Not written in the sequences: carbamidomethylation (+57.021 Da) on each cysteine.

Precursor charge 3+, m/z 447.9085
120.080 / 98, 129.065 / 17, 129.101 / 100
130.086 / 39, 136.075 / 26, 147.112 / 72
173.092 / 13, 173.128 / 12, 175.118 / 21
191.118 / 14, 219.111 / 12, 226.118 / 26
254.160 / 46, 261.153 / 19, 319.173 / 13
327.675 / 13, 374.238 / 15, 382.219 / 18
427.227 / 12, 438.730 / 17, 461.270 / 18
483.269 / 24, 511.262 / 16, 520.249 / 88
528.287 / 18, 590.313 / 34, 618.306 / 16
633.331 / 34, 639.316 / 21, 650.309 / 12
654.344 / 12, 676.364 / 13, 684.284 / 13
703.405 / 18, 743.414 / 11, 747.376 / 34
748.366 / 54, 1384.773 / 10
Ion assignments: y1-H2O = 129.101 | y1-NH3 = 130.086 | y1 = 147.112 | b2 = 254.160 | b3 = 382.219 | y4 = 461.270 | a4 = 483.269 | b4 = 511.262 | y5 = 590.313 | b5 = 639.316 | y6 = 703.405
Match: RPQEQLETNVK, secure
Modifications: none
Precursor error: -0.9 ppm
Share of listed intensity explained: 39%
From protein: AAA domain-containing protein (CELE_F16B12.6, Q93520)
Protein's organism: Caenorhabditis elegans
Precursor neutral mass: 1340.704 Da
Order not shown by the fragments: R1-P2, T8-V10

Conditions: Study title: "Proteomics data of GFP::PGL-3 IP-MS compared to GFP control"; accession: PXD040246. The sample material stems from Caenorhabditis elegans. Sample details: material: embryos; treatment: heat stress (26 °C); extract: GFP-Trap immunoprecipitation. Enzyme used for proteolysis: trypsin. Measured on Orbitrap Exploris 480 (HCD).